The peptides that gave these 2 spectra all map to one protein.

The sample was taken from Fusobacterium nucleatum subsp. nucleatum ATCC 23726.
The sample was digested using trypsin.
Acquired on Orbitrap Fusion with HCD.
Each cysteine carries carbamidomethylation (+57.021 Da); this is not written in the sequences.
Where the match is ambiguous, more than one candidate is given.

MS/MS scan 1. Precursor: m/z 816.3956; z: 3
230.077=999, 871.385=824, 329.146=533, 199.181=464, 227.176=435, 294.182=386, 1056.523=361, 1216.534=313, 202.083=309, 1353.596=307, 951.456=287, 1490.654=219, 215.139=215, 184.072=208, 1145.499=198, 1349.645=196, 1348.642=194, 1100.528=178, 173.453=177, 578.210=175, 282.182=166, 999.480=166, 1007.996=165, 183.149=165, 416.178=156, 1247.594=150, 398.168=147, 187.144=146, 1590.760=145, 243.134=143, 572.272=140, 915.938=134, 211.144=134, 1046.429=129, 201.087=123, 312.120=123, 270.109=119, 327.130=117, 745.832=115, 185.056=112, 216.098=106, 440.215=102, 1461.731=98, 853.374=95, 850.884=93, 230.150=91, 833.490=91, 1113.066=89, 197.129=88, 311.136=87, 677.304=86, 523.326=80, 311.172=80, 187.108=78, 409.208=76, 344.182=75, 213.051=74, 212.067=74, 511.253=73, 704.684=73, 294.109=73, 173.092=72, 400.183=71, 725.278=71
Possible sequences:
* NDVAENTIELTFTKPSDYDFK 0.99
Assigned peaks: int(AE-CO) 173.092, int(TI-CO) 187.144, int(TI-H2O) 197.129, int(AE) 201.087, a2+ 202.083, b2-H2O+ 212.067, b2-NH3+ 213.051, int(TI) 215.139, int(NT) 216.098, b2+ 230.077, int(TK) 230.150, int(IE) 243.134, y2+ 294.182, b3-H2O+ 311.136, b3-NH3+ 312.120, b3+ 329.146, int(TIE) 344.182, b4+ 400.183, y3+ 409.208, int(AENT) 416.178, y4+ 572.272, int(PSDYD) 578.210, int(PSDYDF) 725.278, y7-H2O+ 853.374, y7+ 871.385, y16-NH3++ 951.456, y8+ 999.480, y9+ 1100.528, y10+ 1247.594, y11+ 1348.642, y11+ isotope 1349.645, y12+ 1461.731, y13+ 1590.760

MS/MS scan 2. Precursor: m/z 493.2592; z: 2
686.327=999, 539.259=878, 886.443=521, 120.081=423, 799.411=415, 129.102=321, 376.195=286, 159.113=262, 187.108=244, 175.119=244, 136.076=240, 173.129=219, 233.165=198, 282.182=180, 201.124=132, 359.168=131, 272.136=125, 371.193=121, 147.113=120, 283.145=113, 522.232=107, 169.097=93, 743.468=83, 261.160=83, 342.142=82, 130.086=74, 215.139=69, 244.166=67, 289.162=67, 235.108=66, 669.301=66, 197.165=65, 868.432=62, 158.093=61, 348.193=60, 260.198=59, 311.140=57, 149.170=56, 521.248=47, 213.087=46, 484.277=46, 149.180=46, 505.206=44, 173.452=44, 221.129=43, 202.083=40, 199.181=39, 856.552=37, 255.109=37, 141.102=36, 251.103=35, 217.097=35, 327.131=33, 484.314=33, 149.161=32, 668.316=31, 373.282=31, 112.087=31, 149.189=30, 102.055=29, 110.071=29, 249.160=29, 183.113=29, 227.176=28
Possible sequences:
* VSLFYSNR 0.99
Assigned peaks: imm. R-NH3 112.087, imm. F 120.081, imm. Y 136.076, y1-NH3+ 158.093, a2+ 159.113, b2-H2O+ 169.097, int(SL-CO) 173.129, y1+ 175.119, int(SL-H2O) 183.113, b2+ 187.108, int(SL) 201.124, int(SN) 202.083, int(LF-CO) 233.165, int(YS) 251.103, int(LF) 261.160, y2-NH3+ 272.136, b3-H2O+ 282.182, int(FY-CO) 283.145, y2+ 289.162, int(FY) 311.140, int(SLF) 348.193, y3-NH3+ 359.168, y3+ 376.195, y4-H2O+ 521.248, y4-NH3+ 522.232, y4+ 539.259, y5-H2O+ 668.316, y5-NH3+ 669.301, y5+ 686.327, y6+ 799.411, y7-H2O+ 868.432, y7+ 886.443

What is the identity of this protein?
Oxidoreductase NAD-binding domain protein (HMPREF0397_1719, D5RET4).

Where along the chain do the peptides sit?
NDVAENTIELTFTKPSDYDFK (21-41), VSLFYSNR (143-150).

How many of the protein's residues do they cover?
They account for 29 of the protein's 231 residues (13%).